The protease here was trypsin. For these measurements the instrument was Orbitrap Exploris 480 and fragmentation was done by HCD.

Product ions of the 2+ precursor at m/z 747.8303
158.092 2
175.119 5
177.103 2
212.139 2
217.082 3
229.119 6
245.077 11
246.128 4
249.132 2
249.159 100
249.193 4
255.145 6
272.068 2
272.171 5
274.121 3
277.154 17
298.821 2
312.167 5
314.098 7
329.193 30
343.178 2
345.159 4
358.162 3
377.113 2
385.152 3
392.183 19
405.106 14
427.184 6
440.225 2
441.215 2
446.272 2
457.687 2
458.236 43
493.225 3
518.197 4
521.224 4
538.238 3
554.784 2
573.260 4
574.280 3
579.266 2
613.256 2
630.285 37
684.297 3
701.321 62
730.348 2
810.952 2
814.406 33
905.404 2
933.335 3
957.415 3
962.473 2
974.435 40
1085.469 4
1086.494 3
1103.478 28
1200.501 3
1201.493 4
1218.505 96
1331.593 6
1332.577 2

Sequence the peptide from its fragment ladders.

The neutral mass is 1493.646 Da for the 2+ precursor at m/z 747.8303.

Beginning at water plus a proton (19.018), read the y ions from the C-terminus:
y1 175.119: +156.101 = R
y2 272.171: +97.052 = P
y3 329.193: +57.022 = G
y4 458.236: +129.043 = E
y5 573.260: +115.024 = D
y6 630.285: +57.025 = G
y7 701.321: +71.036 = A
y8 814.406: +113.085 = L/I
y9 974.435: +160.029 = C(+57.02)
y10 1103.478: +129.043 = E
y11 1218.505: +115.027 = D
y12 1331.593: +113.088 = L/I
Final y -> MH+: 163.06 = Y

The b ions, taken from the N-terminus, build up from a proton (1.007):
b2 277.154: +276.147 = tentatively L/I + Y, order unknown
b3 392.183: +115.029 = D
b4 521.224: +129.041 = E

The match is the peptide YIDEC[+57.0215]LAGDEGPR. Its calculated mass is 1493.646 Da. The mass differences alone cannot distinguish L from I.

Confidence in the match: 99%
Fragment annotation: 175.12 (y1), 272.17 (y2), 329.19 (y3), 458.24 (y4), 573.26 (y5), 630.29 (y6), 701.32 (y7), 814.41 (y8), 974.44 (y9), 1103.48 (y10), 1218.51 (y11), 1331.59 (y12), 277.15 (b2), 392.18 (b3), 521.22 (b4), 158.09 (y1-17), 255.15 (y2-17), 312.17 (y3-17), 440.23 (y4-18), 613.26 (y6-17), 684.30 (y7-17), 957.42 (y9-17), 1085.47 (y10-18), 1200.50 (y11-18), 249.16 (a2), 217.08 (internal-DE-28), 229.12 (internal-ID), 245.08 (internal-DE), 246.13 (internal-C[+57.0215]L-28), 274.12 (internal-C[+57.0215]L), 345.16 (internal-C[+57.0215]LA), 358.16 (internal-IDE), 405.11 (internal-DEC[+57.0215])